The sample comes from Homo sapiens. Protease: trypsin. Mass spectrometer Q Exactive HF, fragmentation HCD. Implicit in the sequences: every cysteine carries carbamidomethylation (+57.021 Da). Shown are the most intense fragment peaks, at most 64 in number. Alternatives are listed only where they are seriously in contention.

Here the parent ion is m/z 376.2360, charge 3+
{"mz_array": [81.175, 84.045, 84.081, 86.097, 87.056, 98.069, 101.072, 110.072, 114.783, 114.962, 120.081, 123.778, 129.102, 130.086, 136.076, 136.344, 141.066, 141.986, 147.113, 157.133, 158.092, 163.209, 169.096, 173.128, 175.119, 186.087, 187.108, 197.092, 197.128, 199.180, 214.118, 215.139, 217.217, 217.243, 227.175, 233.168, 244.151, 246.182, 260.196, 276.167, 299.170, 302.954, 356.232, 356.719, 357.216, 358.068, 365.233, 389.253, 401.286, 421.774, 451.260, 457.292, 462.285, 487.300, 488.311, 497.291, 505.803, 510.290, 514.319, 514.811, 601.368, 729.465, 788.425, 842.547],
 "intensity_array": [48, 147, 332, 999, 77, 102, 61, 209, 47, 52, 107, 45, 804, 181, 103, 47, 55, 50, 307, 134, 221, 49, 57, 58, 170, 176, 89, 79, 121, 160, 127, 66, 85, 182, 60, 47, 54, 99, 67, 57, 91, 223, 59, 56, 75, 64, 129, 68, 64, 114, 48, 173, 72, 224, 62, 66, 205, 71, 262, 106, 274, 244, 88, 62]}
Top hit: VNALKNLQVK [almost certain, 99%]
PTMs: none | Precursor error: -0.7 ppm | Taxon: Homo sapiens
Annotated peaks:
84.045 → Q-NH3 immonium
84.081 → K-NH3 immonium
86.097 → L/I immonium
87.056 → N immonium
101.072 → Q immonium
129.102 → y(1)-H2O+
130.086 → y(1)-NH3+
147.113 → y(1)+
197.092 → b(2)-NH3+
214.118 → b(2)+
246.182 → y(2)+
299.170 → internal-NAL
356.232 → y(3)-H2O+
356.719 → y(6)-NH3++
357.216 → y(3)-NH3+
365.233 → y(6)++
421.774 → y(7)++
457.292 → y(8)++
505.803 → y(9)-NH3++
514.319 → y(9)++
601.368 → y(5)+
729.465 → y(6)+
842.547 → y(7)+